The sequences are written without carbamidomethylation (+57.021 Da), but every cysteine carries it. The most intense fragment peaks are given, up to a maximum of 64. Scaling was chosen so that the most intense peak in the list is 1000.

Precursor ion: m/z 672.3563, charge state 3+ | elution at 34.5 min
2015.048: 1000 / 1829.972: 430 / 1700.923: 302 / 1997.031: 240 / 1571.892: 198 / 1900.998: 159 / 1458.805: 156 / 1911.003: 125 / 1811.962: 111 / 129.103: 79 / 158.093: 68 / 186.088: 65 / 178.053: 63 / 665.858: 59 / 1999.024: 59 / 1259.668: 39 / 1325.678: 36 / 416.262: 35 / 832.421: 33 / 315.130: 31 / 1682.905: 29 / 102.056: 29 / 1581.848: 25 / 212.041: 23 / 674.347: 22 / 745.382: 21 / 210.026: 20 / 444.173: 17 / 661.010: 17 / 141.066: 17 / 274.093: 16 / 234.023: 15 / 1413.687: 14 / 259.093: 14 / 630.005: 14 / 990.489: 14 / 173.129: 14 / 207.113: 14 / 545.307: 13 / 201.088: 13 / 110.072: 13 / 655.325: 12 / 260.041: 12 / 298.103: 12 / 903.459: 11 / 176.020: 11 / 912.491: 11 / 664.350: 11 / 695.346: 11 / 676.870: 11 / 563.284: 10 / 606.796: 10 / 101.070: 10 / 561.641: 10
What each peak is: {"y3": 416.26, "y4": 545.31, "y5": 674.35, "y6": 745.38, "y7": 832.42, "y8": 903.46, "y9": 990.49, "y11": 1259.67, "y12²⁺": 665.86, "y13": 1458.81, "y14": 1571.89, "y15": 1700.92, "y16": 1829.97, "y17": 1901.00, "b2": 186.09, "b3": 315.13, "b4": 444.17, "b8": 912.49, "y15-H2O": 1682.91, "y16-H2O": 1811.96, "b3-NH3": 298.10, "a2": 158.09, "prec": 2015.05, "int AE": 201.09, "int EE": 259.09, "imm Q": 101.07, "imm E": 102.06}
Putative IDs:
  NAEELKARISASAEELRQ (confidence 0.99)
Modified residues: none | Error: +1.4 ppm | Protein's organism: Homo sapiens | Observed mass: 2014.047 Da

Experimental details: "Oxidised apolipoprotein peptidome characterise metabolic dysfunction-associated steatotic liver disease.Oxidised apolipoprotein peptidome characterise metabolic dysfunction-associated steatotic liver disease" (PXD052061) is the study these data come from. organism=Homo sapiens. Sample details: material: serum. Digestion protocol: none (no protease). Mass spectrometer used: Q Exactive.